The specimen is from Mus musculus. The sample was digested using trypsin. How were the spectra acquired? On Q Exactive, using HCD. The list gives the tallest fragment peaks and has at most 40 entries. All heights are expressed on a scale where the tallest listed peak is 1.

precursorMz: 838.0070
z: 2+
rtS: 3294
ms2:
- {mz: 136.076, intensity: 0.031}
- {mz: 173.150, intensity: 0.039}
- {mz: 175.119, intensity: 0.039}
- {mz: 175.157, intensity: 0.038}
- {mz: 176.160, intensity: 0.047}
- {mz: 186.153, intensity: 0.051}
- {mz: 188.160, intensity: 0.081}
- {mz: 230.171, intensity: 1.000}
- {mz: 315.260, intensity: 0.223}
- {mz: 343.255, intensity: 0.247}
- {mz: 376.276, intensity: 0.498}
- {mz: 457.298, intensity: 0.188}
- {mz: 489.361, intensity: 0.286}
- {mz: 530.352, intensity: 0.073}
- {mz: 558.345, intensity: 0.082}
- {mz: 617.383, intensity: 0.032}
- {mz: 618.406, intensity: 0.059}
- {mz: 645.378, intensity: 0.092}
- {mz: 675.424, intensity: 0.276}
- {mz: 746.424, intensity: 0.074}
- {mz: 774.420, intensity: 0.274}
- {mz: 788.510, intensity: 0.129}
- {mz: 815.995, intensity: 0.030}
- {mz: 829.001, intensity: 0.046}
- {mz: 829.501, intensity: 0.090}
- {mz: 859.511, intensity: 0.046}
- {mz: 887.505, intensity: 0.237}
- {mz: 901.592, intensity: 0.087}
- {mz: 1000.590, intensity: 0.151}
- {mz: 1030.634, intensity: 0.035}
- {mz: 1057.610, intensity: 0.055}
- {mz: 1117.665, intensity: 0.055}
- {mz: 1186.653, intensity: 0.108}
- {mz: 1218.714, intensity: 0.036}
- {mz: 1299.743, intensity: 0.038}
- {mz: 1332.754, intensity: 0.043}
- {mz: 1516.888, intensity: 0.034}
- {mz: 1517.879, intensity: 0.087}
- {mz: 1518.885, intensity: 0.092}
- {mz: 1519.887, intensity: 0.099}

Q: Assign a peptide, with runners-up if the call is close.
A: (+229.16)-LNTSELLGEIK(+229.16)
Probability: 0.99

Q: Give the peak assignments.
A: 376.276 -> y1, 489.361 -> y2, 618.406 -> y3, 675.424 -> y4, 788.510 -> y5, 901.592 -> y6, 1030.634 -> y7, 1117.665 -> y8, 1218.714 -> y9, 1332.754 -> y10, 343.255 -> b1, 457.298 -> b2, 558.345 -> b3, 645.378 -> b4, 774.420 -> b5, 887.505 -> b6, 1000.590 -> b7, 1057.610 -> b8, 1186.653 -> b9, 1299.743 -> b10, 315.260 -> a1, 530.352 -> a3, 617.383 -> a4, 746.424 -> a5, 859.511 -> a6, 829.001 -> p-H2O++, 829.501 -> p-NH3++, 230.171 -> tag ion